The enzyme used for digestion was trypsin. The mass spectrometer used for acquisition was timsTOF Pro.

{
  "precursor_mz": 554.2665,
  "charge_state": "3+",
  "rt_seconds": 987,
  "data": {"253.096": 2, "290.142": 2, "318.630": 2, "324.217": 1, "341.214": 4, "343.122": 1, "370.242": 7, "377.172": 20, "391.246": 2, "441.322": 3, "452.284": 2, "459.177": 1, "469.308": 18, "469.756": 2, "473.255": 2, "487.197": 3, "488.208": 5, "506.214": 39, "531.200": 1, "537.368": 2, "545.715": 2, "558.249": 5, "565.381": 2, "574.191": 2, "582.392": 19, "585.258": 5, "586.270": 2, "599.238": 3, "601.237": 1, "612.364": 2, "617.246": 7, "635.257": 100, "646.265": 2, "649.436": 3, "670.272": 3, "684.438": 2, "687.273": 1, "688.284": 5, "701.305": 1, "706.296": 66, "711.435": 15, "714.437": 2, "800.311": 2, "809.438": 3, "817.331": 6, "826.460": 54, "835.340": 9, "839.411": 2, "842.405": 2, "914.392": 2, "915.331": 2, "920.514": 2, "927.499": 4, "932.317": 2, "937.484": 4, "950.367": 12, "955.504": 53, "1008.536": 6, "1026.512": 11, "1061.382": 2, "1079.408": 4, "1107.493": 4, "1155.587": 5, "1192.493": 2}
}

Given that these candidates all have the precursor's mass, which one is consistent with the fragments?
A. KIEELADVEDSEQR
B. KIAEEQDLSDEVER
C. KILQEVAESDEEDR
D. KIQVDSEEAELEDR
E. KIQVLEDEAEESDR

Option E: KIQVLEDEAEESDR.

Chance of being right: 0.99
Ions assigned: y2 (290.142) | y3 (377.172) | y4 (506.214) | y5 (635.257) | y6 (706.296) | y7 (835.340) | y8 (950.367) | y9 (1079.408) | y10 (1192.493) | b3 (370.242) | b4 (469.308) | b5 (582.392) | b6 (711.435) | b7 (826.460) | b8 (955.504) | b10 (1155.587) | y4-H2O (488.208) | y5-H2O (617.246) | y6-H2O (688.284) | y7-H2O (817.331) | y9-H2O (1061.382) | y9-H2O++ (531.200) | y12-H2O++ (701.305) | b4-NH3 (452.284) | b7-NH3 (809.438) | b8-H2O (937.484) | b9-H2O (1008.536) | internal-IQV (341.214) | internal-LEDE (487.197)